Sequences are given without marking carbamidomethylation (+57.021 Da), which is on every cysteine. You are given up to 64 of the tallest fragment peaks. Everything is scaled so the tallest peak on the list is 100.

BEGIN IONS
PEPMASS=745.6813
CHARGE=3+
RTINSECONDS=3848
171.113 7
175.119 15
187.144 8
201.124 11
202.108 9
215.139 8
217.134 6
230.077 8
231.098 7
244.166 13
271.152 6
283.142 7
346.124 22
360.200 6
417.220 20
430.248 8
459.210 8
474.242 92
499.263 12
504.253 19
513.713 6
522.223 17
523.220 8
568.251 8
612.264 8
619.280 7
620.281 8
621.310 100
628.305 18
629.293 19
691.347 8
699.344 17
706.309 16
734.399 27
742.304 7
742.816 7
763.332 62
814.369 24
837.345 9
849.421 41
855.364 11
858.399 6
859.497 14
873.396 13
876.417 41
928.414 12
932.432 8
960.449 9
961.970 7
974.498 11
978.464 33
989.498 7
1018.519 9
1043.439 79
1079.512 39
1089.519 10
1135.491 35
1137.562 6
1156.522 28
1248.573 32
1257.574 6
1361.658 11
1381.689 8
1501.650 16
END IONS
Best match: NRVEEADNDLTEDLFGGGGAR (prob. 99%)
PTMs: none
Calculated mass: 2234.0200 Da
Mass error: +0.9 ppm
Bonds covered: 16 of 20
Source protein: Eukaryotic translation initiation factor 3 30 kDa subunit (Esi_0403_0019, D7G0I5)
Neutral mass: 2234.022 Da
Peak annotations: [(175.119, "y1"), (187.144, "int. LT-CO"), (215.139, "int. LT"), (230.077, "int. DN"), (231.098, "int. TE"), (271.152, "b2"), (346.124, "int. TED"), (360.200, "y4"), (417.220, "y5"), (459.210, "int. DLTE"), (474.242, "y6"), (499.263, "b4"), (513.713, "b9-NH3 2+"), (522.223, "b9 2+"), (620.281, "b11-H2O 2+"), (621.310, "y7"), (628.305, "b5"), (629.293, "b11 2+"), (699.344, "b6"), (734.399, "y8"), (742.816, "b13-NH3 2+"), (814.369, "b7"), (849.421, "y9"), (928.414, "b8"), (960.449, "y10-H2O"), (978.464, "y10"), (1043.439, "b9"), (1079.512, "y11"), (1156.522, "b10"), (1257.574, "b11"), (1501.650, "b13")]
Further peaks fit a co-eluting peptide: KGVQDSEEFDLIIGSDGANSR (3+), giving y5 504.253, y6 619.280, y7 706.309, y8 763.332, b8 873.396, y9 876.417, y10 989.498, b10 1135.491, b11 1248.573, b12 1361.658

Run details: The material is from Ectocarpus siliculosus. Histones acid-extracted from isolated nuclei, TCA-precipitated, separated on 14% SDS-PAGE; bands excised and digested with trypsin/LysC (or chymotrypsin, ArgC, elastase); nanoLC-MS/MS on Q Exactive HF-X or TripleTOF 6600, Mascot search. Recorded for this sample: strain: Ec32; material: histones from isolated nuclei; extract: acid-extracted histones, SDS-PAGE gel band, protease digest. The peptides come from proteins digested with trypsin. Mass spectrometer: Q Exactive HF-X. Fragmentation method: HCD.